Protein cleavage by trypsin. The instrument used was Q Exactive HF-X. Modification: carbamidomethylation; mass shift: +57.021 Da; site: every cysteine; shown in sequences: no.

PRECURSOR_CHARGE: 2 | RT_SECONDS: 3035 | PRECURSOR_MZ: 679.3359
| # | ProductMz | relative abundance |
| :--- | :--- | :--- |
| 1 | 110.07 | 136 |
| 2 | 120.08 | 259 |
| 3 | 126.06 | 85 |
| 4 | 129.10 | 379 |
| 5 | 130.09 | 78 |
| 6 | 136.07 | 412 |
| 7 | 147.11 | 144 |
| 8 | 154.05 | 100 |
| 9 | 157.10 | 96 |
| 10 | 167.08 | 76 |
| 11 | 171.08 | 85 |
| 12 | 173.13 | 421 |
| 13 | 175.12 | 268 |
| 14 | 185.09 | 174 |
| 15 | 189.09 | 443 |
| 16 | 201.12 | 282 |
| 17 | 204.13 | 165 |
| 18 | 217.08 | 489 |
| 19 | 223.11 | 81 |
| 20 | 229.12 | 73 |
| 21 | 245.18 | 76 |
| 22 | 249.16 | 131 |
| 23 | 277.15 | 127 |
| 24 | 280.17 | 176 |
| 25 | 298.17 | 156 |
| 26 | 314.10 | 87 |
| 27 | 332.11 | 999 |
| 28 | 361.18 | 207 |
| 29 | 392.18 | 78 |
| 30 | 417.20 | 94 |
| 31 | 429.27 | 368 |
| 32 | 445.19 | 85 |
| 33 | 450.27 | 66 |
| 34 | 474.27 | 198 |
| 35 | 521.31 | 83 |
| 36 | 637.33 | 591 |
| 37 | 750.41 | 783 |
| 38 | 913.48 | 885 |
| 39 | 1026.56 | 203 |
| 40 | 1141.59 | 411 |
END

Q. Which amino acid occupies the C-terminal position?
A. R, that is, arginine.

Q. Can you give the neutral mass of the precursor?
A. By the relation M = (m/z − 1.00728) × 2, M is 1356.657 Da.

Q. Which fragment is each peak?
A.
Y immonium 136.07
y(1) 175.12
a(2) 189.09
DL-CO internal 201.12
b(2) 217.08
DL internal 229.12
LY-CO internal 249.16
LY internal 277.15
b(3)-H2O 314.10
b(3) 332.11
y(3) 361.18
DLY internal 392.18
a(4) 417.20
b(4) 445.19
y(4) 474.27
y(5) 637.33
y(6) 750.41
y(7) 913.48
y(8) 1026.56
y(9) 1141.59

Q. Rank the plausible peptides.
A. SEDLYLYLGER
Confidence: high
Other contenders: none found

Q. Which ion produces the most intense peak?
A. The identity of the m/z 332.11 peak is b(3): the first 3 residues (SED), charge 1+.

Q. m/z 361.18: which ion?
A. The ion observed at m/z 361.18 is y(3). It represents the last 3 residues (GER), charge 1+.

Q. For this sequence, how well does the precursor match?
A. The theoretical value, m/z 679.3353, yields a relative error of +0.8 ppm.

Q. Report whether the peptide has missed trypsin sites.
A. No site was missed.